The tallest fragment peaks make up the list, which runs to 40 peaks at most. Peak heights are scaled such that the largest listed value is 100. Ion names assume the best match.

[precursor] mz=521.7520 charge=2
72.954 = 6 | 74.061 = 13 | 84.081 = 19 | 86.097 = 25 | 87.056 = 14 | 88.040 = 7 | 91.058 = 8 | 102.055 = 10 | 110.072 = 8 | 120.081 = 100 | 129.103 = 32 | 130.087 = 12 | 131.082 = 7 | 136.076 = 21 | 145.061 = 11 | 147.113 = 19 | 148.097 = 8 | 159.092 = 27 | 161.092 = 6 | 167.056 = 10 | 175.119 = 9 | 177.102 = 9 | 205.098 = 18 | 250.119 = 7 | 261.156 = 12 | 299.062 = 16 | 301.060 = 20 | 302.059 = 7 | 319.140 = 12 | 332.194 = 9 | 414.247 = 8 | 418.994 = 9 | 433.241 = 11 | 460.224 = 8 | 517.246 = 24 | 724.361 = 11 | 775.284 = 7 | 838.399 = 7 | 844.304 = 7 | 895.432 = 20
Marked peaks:
imm T	74.061
imm K-NH3	84.081
imm N	87.056
imm F	120.081
y1-H2O	129.103
y1-NH3	130.087
imm Y	136.076
y1	147.113
a2	177.102
b2	205.098
y3	261.156
b3	319.140
y4	332.194
y5	433.241
y7	724.361
y8	838.399
y9	895.432
Peptide call: FGNYQTAGGK
Assignment confidence: confident, 99%
PTMs: none; Elemental formula: C46H67N13O15; Calculated monoisotopic mass: 1041.4880 Da; Precursor error: +1.4 ppm; Bonds covered: 7 of 9; Neutral mass: 1041.489 Da; Peptide ends: one end was not made by the enzyme; Order taken from the database: Y4-Q5

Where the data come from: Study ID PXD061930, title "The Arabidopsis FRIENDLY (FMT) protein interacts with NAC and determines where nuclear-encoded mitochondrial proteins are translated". This one is from Arabidopsis thaliana. Conditions of this sample: material: seedlings; time: 8 days growth, 6 h biotin labelling; medium: liquid medium; extract: streptavidin-purified biotinylated proteins, on-bead trypsin digest. Digestion: trypsin. Recorded on Q Exactive Plus.